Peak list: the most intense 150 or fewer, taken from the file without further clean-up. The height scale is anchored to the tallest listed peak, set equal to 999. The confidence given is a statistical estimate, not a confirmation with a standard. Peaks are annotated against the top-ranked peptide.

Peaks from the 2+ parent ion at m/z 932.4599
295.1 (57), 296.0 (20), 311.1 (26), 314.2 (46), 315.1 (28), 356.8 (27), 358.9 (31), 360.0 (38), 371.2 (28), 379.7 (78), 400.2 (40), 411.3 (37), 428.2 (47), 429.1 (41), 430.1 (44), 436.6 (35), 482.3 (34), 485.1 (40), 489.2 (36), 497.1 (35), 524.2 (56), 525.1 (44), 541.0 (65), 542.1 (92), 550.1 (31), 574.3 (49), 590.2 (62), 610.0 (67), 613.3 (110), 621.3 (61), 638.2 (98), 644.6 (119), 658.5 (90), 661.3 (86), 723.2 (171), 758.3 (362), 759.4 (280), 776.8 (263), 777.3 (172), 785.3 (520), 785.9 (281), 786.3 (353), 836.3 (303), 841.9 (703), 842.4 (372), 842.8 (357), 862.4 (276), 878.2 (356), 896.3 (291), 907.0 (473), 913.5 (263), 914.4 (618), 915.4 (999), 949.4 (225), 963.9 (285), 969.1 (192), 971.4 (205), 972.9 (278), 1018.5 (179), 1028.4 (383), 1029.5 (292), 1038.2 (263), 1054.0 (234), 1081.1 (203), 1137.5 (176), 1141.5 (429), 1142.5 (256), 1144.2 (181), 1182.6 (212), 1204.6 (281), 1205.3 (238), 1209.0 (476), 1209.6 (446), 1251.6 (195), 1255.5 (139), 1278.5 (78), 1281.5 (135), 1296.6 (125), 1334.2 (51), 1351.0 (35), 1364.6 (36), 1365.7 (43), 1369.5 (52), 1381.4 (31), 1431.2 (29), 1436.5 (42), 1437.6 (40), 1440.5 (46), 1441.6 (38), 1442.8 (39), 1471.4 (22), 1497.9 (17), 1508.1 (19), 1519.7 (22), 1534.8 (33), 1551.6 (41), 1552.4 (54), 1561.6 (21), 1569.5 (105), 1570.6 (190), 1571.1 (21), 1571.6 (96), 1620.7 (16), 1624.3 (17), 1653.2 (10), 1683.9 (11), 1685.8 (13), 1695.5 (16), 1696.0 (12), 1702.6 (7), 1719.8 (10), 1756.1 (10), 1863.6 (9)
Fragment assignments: 295.1 is y2 +IY, 723.2 is y6, 836.3 is y7 +L, 949.4 is y8 +L, 1137.5 is y10 +GM, 1251.6 is y11 +N, 1364.6 is y12 +L, 314.2 is b3 +EAI, 613.3 is b6 +DAL, 915.4 is b9 +NGM, 1028.4 is b10 +L, 1141.5 is b11 +L, 1255.5 is b12 +N, 1440.5 is b14 +GQ, 1569.5 is b15 +E, 411.3 is b4-H2O, 482.3 is b5-H2O, 1551.6 is b15-H2O, 1029.5 is b10 isotope, 1142.5 is b11 isotope, 1441.6 is b14 isotope
Top candidate: EAIDALNGMLLNGQEIY
Probability correct: 98%
Alternatives: none
Formula: C81H130N20O28S
Calculated monoisotopic mass: 1862.9084 Da
Intensity explained: 25%
Backbone bonds with an ion: 10 of 16
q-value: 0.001
From protein: Polyadenylate-binding protein, cytoplasmic and nuclear (PAB1, P04147)
Location: 181-197
Cleavage: one end was not made by the enzyme

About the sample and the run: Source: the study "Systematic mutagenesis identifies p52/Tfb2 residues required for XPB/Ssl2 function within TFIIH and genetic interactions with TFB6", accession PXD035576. Organism of origin: Saccharomyces cerevisiae. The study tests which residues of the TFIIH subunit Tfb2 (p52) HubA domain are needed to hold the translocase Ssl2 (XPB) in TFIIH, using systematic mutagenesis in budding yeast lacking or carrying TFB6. Sample details: material: Rad3-protein A immunoprecipitate (TFIIH) from whole-cell extract; medium: CSM minus leucine; extract: IgG pull-down, TEV elution, trypsin digest. Proteins were digested with trypsin. MS/MS acquired on Orbitrap Eclipse. Fragment m/z values are accurate only to about 0.5.